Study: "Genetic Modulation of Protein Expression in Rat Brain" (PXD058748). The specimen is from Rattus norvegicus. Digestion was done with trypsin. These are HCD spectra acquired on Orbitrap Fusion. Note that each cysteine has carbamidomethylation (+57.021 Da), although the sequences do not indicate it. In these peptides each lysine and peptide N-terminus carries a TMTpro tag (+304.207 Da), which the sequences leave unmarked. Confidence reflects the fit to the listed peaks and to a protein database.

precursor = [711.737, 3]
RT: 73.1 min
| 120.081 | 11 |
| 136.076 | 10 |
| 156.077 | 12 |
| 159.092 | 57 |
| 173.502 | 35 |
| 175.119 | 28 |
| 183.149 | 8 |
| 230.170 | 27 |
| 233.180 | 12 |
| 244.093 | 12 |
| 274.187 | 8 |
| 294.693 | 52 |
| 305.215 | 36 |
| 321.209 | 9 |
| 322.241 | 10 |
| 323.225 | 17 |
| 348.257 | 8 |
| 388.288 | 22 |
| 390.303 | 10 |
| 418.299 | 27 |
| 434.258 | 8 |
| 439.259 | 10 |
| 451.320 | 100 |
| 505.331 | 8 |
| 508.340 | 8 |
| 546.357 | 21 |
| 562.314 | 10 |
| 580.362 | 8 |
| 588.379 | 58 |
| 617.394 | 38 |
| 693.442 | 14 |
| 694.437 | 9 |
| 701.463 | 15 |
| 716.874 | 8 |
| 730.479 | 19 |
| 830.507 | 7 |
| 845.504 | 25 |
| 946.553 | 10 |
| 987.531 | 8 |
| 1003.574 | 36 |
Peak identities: 451.320 is y1; 588.379 is y2; 294.693 is y2^2; 701.463 is y3; 830.507 is y4; 418.299 is b1; 546.357 is b2; 617.394 is b3; 730.479 is b4; 845.504 is b5; 946.553 is b6; 1003.574 is b7; 390.303 is a1; 244.093 is int NE; 159.092 is W immonium; 305.215 is tag ion
Sequence: LQALDTGWNELHK
Posterior probability: 0.99
Other candidates: -
Chemical formula: C84[13C]14H155N21[15N]4O27 | Share of listed intensity explained: 63% | Measured neutral mass: 2132.189 Da